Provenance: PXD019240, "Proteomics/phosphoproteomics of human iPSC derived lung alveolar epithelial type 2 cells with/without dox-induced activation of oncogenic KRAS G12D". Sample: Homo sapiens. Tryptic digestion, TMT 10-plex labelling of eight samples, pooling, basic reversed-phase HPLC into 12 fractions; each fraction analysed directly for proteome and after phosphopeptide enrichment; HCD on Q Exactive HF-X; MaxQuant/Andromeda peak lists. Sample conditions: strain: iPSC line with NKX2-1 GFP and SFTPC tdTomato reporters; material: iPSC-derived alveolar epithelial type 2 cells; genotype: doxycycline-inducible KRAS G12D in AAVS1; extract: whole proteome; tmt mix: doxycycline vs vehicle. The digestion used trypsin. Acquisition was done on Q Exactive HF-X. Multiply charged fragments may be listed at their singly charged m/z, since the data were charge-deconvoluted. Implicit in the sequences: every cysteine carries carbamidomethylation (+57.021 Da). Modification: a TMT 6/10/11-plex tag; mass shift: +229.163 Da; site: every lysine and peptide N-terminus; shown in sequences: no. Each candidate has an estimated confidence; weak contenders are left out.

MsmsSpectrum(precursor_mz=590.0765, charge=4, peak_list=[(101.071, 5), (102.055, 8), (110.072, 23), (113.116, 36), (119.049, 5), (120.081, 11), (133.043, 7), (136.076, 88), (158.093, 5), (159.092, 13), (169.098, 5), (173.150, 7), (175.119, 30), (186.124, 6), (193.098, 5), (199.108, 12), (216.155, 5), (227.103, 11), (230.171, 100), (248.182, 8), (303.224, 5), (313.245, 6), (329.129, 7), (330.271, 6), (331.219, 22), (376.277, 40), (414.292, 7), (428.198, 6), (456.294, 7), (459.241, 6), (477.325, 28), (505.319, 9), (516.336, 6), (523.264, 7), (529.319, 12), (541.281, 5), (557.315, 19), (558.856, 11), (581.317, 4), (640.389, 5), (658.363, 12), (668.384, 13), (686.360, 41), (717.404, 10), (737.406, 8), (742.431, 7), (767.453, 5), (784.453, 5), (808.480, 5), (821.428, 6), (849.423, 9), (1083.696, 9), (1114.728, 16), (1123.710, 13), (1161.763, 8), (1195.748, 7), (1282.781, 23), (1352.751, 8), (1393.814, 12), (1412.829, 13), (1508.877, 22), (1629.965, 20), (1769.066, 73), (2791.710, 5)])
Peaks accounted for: y1 +K at 376.28 | y2 +E at 505.32 | y3 +Y at 668.38 | y4 +V at 767.45 | y6 +AK at 1195.75 | y7 +S at 1282.78 | y9 +PE at 1508.88 | b1 +T at 331.22 | b3 +PE at 557.32 | b4 +E at 686.36 | b5 +Y at 849.42 | y8-H2O at 1393.81 | a1 at 303.22 | a3 at 529.32 | a4 at 658.36 | a5 at 821.43 | internal-SAK at 516.34 | internal-PESAK at 742.43 | immonium E at 102.06 | immonium Y at 136.08 | intact tag at 230.17
Matches:
* TPEEYPESAKVYEK, 0.99
Mods: only the fixed ones
Calculated monoisotopic mass: 2356.2771 Da
Share of listed intensity explained: 49%
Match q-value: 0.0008
Protein match: N(G),N(G)-dimethylarginine dimethylaminohydrolase 1 (DDAH1, O94760)